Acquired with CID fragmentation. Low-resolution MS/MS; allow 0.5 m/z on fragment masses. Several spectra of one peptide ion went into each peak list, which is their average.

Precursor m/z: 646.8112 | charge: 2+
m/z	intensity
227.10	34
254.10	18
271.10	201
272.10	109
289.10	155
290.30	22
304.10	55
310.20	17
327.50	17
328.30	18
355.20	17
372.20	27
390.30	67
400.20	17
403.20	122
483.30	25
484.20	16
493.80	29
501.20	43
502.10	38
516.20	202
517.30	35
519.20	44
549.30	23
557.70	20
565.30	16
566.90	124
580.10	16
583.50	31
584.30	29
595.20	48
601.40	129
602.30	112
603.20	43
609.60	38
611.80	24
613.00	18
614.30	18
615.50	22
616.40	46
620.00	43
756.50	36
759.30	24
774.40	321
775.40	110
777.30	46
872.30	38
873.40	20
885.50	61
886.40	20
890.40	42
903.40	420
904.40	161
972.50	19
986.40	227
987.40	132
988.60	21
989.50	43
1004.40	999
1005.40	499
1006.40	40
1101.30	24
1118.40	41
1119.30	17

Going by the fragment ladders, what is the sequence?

Since the precursor at m/z 646.8112 has charge 2+, its neutral mass is 1291.608 Da.

y ions, from the C-terminus, starting at water plus a proton (19.018):
y2 304.10: +285.08 = a mass that would fit E + R, or V + W
y3 403.20: +99.10 = V
y4 516.20: +113.00 = L/I
y6 774.40: +258.20 = perhaps E + E
y7 903.40: +129.00 = E
y8 1004.40: +101.00 = T
Last y -> MH+ (whole peptide): 288.22 = a gap (residues unknown)

b ions, from the N-terminus, starting at a proton (1.007):
b? 289.10: +288.09 = a gap (residues unknown)
b? 390.30: +101.20 = T
b? 519.20: +128.90 = E
b? 777.30: +258.10 = perhaps E + E
b? 890.40: +113.10 = L/I
b? 989.50: +99.10 = V
b? 1118.40: +128.90 = E
MH+ less water exceeds the last b ion by 156.20, corresponding to R

Combined: <288.09>TE<258.10>LVER. These steps give only the mass of each gap. Mass does not tell L from I, so L stands for either.

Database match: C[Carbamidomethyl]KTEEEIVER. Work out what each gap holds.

The gap of 288.09 is C[Carbamidomethyl]K, calculated 288.126.
The gap of 258.10 is EE, calculated 258.085.
The peptide's calculated mass is 1291.608 Da.

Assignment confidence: almost certain, 99%
Fragment ions:
b2-H2O+: 271.10
b2+: 289.10
y2+: 304.10
b3-H2O+: 372.20
b3+: 390.30
y3+: 403.20
b4-H2O+: 501.20
y4+: 516.20
y4+ isotope: 517.30
b4+: 519.20
y9++: 566.90
y6-H2O+: 756.50
b6-H2O+: 759.30
y6+: 774.40
y6+ isotope: 775.40
b6+: 777.30
b7-H2O+: 872.30
y7-H2O+: 885.50
b7+: 890.40
y7+: 903.40
y7+ isotope: 904.40
y8-H2O+: 986.40
b8+: 989.50
y8+: 1004.40
y8+ isotope: 1005.40
b9+: 1118.40
b9+ isotope: 1119.30